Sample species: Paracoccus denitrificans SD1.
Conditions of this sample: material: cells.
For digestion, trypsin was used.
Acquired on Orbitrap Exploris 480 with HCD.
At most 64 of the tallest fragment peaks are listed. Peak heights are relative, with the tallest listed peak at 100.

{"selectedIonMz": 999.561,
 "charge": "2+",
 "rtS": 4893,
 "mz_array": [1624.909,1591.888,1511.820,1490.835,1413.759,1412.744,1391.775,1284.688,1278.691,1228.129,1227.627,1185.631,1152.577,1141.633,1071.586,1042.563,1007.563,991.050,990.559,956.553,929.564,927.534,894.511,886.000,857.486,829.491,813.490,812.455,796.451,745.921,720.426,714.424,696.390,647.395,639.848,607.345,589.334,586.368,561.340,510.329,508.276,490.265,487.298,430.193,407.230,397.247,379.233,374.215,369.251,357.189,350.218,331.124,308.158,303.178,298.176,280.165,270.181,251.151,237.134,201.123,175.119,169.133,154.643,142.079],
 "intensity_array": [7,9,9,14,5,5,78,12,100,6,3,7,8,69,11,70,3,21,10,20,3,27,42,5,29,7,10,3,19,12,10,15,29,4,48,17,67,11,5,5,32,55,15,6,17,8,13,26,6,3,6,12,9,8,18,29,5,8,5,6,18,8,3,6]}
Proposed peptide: (-17.03)-QVPVTVLHVDNVQVIAQR (prob. 0.99)
Chemical formula: C89H148N26O26
Protein match: Large ribosomal subunit protein uL3 (rplC, A1B027)
Location: 23-40
Species: Paracoccus denitrificans
Neutral mass: 1997.107 Da
Fragment assignments:
- 175.119: y1+
- 201.123: internal-VT
- 237.134: internal-HV
- 251.151: internal-LH
- 280.165: a3+
- 298.176: internal-PVT
- 303.178: y2+
- 308.158: b3+
- 350.218: internal-VLH
- 357.189: y3-NH3+
- 374.215: y3+
- 379.233: a4+
- 397.247: internal-VPVT
- 407.230: b4+
- 487.298: y4+
- 490.265: b5-H2O+
- 508.276: b5+
- 510.329: internal-PVTVL
- 586.368: y5+
- 589.334: b6-H2O+
- 607.345: b6+
- 639.848: y11++
- 696.390: y12++
- 714.424: y6+
- 720.426: b7+
- 745.921: y13++
- 796.451: y14++
- 813.490: y7+
- 829.491: a8+
- 857.486: b8+
- 886.000: y16-NH3++
- 894.511: y16++
- 927.534: y8+
- 956.553: b9+
- 990.559: precursor-H2O++
- 991.050: precursor-NH3++
- 1042.563: y9+
- 1071.586: b10+
- 1141.633: y10+
- 1185.631: b11+
- 1278.691: y11+
- 1284.688: b12+
- 1391.775: y12+
- 1412.744: b13+
- 1413.759: b13+ M+1
- 1490.835: y13+
- 1511.820: b14+
- 1591.888: y14+
- 1624.909: b15+